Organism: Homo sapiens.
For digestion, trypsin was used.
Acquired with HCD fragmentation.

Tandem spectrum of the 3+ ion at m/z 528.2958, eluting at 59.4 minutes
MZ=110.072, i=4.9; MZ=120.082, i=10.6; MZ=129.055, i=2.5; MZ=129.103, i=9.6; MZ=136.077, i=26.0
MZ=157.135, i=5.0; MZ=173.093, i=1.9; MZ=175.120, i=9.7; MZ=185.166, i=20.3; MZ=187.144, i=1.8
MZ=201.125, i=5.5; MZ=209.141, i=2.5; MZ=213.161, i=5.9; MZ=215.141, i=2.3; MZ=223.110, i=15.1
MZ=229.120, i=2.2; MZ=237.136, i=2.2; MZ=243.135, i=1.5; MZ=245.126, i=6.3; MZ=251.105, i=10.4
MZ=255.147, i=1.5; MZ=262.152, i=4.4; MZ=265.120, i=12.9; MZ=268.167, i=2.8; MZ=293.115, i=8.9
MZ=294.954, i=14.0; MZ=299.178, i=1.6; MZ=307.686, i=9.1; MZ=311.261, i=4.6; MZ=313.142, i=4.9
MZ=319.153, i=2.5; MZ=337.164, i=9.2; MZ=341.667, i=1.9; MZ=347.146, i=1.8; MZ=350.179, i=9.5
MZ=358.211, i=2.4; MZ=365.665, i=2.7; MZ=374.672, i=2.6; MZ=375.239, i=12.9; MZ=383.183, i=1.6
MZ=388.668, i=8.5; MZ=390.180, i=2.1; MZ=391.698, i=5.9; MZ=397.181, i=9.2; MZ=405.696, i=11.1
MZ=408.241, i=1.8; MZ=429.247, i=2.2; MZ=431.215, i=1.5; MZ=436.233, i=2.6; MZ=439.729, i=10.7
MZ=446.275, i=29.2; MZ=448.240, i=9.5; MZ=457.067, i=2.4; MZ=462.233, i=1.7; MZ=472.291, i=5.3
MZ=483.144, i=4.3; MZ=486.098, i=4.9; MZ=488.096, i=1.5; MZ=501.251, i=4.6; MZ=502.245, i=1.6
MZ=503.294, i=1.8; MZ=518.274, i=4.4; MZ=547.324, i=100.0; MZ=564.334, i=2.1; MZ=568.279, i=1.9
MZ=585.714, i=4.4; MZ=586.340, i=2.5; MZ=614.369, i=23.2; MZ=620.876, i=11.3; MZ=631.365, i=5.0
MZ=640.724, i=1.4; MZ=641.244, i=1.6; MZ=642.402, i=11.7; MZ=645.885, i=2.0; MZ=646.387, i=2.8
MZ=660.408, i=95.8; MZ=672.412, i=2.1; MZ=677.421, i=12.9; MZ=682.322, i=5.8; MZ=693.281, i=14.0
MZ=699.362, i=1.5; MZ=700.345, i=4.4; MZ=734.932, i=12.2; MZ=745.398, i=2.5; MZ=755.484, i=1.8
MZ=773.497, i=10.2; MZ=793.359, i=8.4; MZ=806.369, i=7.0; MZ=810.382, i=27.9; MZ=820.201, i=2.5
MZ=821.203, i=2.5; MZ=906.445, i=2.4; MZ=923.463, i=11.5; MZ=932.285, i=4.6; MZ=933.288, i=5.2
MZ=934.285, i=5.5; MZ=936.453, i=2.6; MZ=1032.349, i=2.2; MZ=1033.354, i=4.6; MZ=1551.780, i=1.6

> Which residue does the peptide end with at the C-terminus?
Arginine, R.

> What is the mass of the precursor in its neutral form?
1581.866 Da [(m/z − 1.00728) × 3].

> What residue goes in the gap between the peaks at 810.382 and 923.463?
The gap equals 113.081 and corresponds to leucine or isoleucine (L/I), which has a residue mass of 113.084.

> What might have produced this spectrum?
{"YEKFNQILTALSR": 0.99}

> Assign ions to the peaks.
120.082 = imm(F); 136.077 = imm(Y); 173.093 = TA internal; 175.120 = y1; 187.144 = LT-CO internal; 201.125 = LS internal; 215.141 = LT internal; 245.126 = y2-NH3; 262.152 = y2; 265.120 = a2; 293.115 = b2; 341.667 = b5²⁺; 358.211 = y3-NH3; 375.239 = y3; 390.180 = FNQ internal; 397.181 = b6-NH3²⁺; 405.696 = b6²⁺; 429.247 = y4-NH3; 446.275 = y4; 462.233 = b7²⁺; 518.274 = KFNQ internal; 547.324 = y5; 568.279 = b4; 642.402 = y6-H2O; 645.885 = y11²⁺; 646.387 = y11²⁺ 13C; 660.408 = y6; 682.322 = b5; 755.484 = y7-H2O; 773.497 = y7; 793.359 = b6-NH3; 810.382 = b6; 906.445 = b7-NH3; 923.463 = b7

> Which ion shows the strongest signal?
mz=547.324; ion=y5; description=the last 5 residues (TALSR), charge 1+

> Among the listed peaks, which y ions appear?
y1, y2, y3, y4, y5, y6, y7 and y11.

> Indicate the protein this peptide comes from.
Breast cancer anti-estrogen resistance protein 3 (BCAR3, O75815), residues 801 to 813.